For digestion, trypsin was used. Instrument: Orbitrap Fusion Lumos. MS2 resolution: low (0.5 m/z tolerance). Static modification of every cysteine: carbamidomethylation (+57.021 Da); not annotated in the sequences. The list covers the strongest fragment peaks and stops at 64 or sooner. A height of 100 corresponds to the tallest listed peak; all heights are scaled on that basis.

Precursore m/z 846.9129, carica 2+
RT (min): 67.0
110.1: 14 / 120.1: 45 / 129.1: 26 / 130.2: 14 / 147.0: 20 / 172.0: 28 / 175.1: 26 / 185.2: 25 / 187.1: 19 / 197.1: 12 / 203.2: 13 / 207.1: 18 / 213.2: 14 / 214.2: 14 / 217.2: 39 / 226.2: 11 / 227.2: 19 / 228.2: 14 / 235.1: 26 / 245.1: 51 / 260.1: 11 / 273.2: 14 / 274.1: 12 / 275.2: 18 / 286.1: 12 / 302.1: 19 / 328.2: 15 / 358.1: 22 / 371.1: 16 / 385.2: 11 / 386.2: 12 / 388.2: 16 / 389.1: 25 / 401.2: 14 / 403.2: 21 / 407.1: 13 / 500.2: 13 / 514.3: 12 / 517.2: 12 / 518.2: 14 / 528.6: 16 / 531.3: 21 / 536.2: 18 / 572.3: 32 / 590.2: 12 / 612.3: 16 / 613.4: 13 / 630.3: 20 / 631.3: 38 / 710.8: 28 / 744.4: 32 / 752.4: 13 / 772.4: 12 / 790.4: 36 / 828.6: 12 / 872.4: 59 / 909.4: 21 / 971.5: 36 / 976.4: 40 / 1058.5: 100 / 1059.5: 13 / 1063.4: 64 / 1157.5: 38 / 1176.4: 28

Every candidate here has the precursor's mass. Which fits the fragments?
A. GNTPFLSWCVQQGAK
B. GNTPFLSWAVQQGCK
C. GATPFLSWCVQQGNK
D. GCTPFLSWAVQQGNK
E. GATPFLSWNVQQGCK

A. The b and y ion matches total 13 for A, 10 for B, 2 for C, 2 for D and 2 for E.

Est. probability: 99%
Fragment assignments:
147.0	y1
275.2	y3
403.2	y4
531.3	y5
790.4	y7
976.4	y8
1176.4	y10
710.8	y12(2+)
172.0	b2
273.2	b3
517.2	b5
385.2	y4-H2O
386.2	y4-NH3
514.3	y5-NH3
500.2	b5-NH3
612.3	b6-H2O
245.1	a3
630.3	y6 or b6
1063.4	y9 or b9
120.1	immonium F